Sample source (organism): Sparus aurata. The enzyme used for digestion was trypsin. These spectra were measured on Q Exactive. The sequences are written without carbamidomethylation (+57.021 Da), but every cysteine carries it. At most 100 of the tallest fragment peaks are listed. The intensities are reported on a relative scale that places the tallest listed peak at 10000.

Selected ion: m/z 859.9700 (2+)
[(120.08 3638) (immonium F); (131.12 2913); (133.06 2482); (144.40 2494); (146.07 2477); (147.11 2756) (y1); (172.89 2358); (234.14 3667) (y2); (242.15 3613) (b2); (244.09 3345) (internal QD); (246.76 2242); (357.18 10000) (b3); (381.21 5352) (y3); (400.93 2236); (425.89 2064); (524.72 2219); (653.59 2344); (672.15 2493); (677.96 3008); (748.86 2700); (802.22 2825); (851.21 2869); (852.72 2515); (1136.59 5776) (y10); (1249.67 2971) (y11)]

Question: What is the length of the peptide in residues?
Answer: The peptide is 15 residues long.

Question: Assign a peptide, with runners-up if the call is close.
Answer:
#1 IQDLIDSNQVLVFSK (prob. 99%)